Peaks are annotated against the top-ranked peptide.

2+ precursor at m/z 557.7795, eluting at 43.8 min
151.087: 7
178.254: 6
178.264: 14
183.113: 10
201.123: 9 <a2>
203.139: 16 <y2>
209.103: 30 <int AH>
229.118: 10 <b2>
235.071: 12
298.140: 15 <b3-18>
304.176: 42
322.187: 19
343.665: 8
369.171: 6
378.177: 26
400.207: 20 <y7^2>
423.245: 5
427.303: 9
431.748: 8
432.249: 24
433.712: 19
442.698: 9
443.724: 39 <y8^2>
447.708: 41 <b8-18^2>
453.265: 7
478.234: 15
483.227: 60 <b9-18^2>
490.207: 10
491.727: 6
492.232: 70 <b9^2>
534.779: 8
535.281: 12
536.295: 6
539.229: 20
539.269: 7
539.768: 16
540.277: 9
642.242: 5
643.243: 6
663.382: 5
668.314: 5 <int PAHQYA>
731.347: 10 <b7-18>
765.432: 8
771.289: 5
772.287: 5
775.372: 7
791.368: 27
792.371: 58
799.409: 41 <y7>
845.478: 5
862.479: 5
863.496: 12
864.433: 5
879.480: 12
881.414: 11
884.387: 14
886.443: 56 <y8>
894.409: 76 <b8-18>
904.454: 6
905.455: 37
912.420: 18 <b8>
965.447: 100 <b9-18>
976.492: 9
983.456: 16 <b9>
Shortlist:
1. EVSPAHQYAL (confidence 90%)
Elemental formula: C50H75N13O16 | Matched intensity: 52% | Bonds covered: 4 of 9 | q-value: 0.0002 | From protein: Prenylated Rab acceptor protein 1 (RABAC1, Q9UI14) | Species: Homo sapiens | Neutral mass: 1113.544 Da | Stretches of unproven order: E1-V2, P4-Y8

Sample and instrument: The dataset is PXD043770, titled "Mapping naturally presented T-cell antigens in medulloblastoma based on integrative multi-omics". The sample analysed here came from Homo sapiens. Conditions of this sample: material: brain tumor tissue; clinical group: medulloblastoma; extract: HLA class I immunoprecipitation (W6/32). Measurement was carried out with no protease digestion. Mass spectrometer Orbitrap Fusion Lumos, fragmentation CID.